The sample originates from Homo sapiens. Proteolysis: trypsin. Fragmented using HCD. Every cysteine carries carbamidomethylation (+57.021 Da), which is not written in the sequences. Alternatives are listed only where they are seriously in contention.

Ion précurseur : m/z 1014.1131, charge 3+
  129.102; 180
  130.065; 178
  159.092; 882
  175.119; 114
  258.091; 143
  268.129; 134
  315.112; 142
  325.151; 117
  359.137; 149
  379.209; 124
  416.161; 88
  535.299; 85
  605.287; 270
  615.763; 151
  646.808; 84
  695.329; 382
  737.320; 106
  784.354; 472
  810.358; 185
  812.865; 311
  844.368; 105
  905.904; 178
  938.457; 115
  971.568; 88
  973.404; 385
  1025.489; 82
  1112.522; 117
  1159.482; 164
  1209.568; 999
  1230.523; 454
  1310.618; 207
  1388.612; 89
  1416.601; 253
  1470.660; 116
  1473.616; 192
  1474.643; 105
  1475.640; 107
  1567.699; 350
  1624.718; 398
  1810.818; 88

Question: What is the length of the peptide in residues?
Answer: A total of 28 residues.

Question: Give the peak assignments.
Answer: 175.12 [y(1) +R], 379.21 [y(3) +GF], 535.30 [y(5) +GV], 695.33 [y(6) +C], 810.36 [y(7) +D], 938.46 [y(8) +K], 1025.49 [y(9) +S], 1112.52 [y(10) +S], 1209.57 [y(11) +P], 605.29 [y(11)^2+], 1310.62 [y(12) +T], 1470.66 [y(13) +C], 1567.70 [y(14) +P], 784.35 [y(14)^2+], 1624.72 [y(15) +G], 812.87 [y(15)^2+], 1810.82 [y(16) +W], 905.90 [y(16)^2+], 844.37 [b(9)], 973.40 [b(10) +E], 1159.48 [b(11) +W], 1230.52 [b(12) +A], 615.76 [b(12)^2+], 1416.60 [b(13) +W], 1473.62 [b(14) +G], 737.32 [b(14)^2+], 646.81 [y(12)-H2O^2+], 1388.61 [a(13)], 258.09 [internal PC], 315.11 [internal GPC], 359.14 [internal PCT], 416.16 [internal GPCT], 159.09 [immonium W]

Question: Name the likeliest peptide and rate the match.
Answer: KGGPGSECAEWAWGPCTPSSKDCGVGFR
P(correct): 0.99

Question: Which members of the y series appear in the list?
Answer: y1, y3, y5, y6, y7, y8, y9, y10, y11, y12, y13, y14, y15 and y16.